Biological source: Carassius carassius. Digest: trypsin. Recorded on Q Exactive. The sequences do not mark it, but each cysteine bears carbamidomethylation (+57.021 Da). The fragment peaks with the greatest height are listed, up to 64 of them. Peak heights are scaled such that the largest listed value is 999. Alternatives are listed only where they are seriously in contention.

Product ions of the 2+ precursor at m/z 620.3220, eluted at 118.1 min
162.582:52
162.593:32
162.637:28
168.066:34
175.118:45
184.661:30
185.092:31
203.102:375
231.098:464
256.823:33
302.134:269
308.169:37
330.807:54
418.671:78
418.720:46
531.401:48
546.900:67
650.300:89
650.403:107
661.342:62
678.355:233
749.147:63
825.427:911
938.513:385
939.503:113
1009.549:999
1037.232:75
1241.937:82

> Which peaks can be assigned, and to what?
175.118 (y1), 678.355 (y5), 825.427 (y6), 938.513 (y7), 1009.549 (y8), 231.098 (b2), 302.134 (b3), 203.102 (a2)

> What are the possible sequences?
TEALFNEFLR
Reliability: 99%
Also possible: none